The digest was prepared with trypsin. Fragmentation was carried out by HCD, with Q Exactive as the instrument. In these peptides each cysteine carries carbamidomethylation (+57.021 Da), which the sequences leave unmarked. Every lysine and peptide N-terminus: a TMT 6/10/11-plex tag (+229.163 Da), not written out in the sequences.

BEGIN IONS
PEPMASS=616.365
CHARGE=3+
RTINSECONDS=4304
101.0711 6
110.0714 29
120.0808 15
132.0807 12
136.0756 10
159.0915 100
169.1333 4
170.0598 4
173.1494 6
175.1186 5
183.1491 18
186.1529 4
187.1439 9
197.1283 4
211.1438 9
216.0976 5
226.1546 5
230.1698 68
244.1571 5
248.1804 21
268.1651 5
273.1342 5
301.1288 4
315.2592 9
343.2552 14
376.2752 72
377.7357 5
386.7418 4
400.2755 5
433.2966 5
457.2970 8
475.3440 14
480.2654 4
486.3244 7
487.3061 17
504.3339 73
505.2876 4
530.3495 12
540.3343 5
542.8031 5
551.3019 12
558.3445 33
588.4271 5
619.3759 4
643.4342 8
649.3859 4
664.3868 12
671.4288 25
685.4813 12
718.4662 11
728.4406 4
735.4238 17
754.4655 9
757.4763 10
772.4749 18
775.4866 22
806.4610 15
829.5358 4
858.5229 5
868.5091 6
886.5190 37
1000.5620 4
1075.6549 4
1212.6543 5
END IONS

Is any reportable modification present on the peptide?
No, none to report.

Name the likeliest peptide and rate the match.
LGGTLTNWGTIQK, probability 99%

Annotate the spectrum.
{"immonium Q": 101.0711, "immonium W": 159.0915, "int TN": 216.0976, "tag ion": 230.1698, "y2-NH3++": 244.1571, "int NW-CO": 273.1342, "int NW": 301.1288, "a1": 315.2592, "b1": 343.2552, "y1": 376.2752, "b2": 400.2755, "b3": 457.2970, "y2-H2O": 486.3244, "y2-NH3": 487.3061, "y2": 504.3339, "a4": 530.3495, "b4-H2O": 540.3343, "b4": 558.3445, "a5": 643.4342, "b5": 671.4288, "y4": 718.4662, "b6-H2O": 754.4655, "y5-H2O": 757.4763, "b6": 772.4749, "y5": 775.4866, "a7": 858.5229, "b7-H2O": 868.5091, "b7": 886.5190, "b10-H2O": 1212.6543}